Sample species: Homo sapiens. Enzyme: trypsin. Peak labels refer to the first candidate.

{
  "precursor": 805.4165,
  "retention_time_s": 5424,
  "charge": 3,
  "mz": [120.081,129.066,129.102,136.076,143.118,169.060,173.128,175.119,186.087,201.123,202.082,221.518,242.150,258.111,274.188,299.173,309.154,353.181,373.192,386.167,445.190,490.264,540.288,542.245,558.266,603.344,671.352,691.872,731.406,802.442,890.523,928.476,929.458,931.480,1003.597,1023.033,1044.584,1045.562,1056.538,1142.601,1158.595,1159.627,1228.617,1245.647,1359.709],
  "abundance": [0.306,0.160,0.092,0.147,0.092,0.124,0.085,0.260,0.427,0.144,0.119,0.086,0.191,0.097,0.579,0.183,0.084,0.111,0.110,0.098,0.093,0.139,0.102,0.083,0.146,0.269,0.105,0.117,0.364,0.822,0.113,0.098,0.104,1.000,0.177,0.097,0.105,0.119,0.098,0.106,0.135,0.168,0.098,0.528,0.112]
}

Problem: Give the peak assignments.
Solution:
* 169.06 = b2-NH3
* 173.13 = internal IS-CO
* 175.12 = y1
* 186.09 = b2
* 201.12 = internal IS
* 202.08 = internal SN
* 242.15 = internal QL
* 258.11 = internal QE
* 274.19 = y2
* 299.17 = b3
* 373.19 = internal LQM
* 386.17 = internal QEQ
* 490.26 = y4
* 558.27 = b5
* 603.34 = y5
* 671.35 = b6
* 731.41 = y6
* 802.44 = y7
* 931.48 = y8
* 1044.58 = y9
* 1158.60 = y10
* 1228.62 = y11-NH3
* 1245.65 = y11

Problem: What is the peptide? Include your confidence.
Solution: GQLQMIQEQISNLEAQITDVR
Match probability: 99%